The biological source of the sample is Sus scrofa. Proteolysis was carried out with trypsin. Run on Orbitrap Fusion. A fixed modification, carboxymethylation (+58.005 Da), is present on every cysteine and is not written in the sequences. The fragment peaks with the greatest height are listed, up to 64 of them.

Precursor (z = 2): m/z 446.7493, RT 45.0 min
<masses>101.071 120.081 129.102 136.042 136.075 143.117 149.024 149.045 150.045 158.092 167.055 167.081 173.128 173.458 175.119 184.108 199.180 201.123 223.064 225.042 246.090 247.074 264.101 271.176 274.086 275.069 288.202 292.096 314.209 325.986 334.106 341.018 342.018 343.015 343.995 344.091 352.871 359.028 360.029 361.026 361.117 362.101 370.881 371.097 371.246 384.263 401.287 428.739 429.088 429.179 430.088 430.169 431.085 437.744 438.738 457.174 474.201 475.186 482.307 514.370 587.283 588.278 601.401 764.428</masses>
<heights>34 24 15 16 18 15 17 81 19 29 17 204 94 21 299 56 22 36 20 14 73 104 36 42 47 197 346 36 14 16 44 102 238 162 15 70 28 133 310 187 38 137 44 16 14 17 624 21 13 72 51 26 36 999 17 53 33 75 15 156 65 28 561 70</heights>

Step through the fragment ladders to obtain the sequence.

The precursor's neutral mass is 891.484 Da, given m/z 446.7493 and charge 2+.

In the y series, reading runs from the C-terminus and begins at water plus a proton (19.018):
y1 175.119: +156.101 = R
y2 288.202: +113.083 = L/I
y3 401.287: +113.085 = L/I
y4 514.370: +113.083 = L/I
y5 601.401: +87.031 = S
y6 764.428: +163.027 = M(+31.99)
Final y -> MH+: 128.06 = Q

The sequence assigned to this spectrum is QM(diox)SLLLR, and its computed mass is 891.485 Da. Caveat: nothing in these steps tells L from I.

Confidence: 0.90
Peaks accounted for: precursor-H2O++ = 437.744, y3 = 401.287, y5 = 601.401, y2 = 288.202, y1 = 175.119, b2-NH3 = 275.069, y4 = 514.370, b3-NH3 = 362.101, int. SL-CO = 173.128, b4-NH3 = 475.186, y6 = 764.428, b5-H2O = 587.283, b2-H2O = 274.086, y2-NH3 = 271.176, b3-H2O = 361.117, a2 = 264.101, int. SL = 201.123, b2 = 292.096, a1 = 101.071, b4-H2O = 474.201, y1-NH3 = 158.092, y3-NH3 = 384.263, int. SLL = 314.209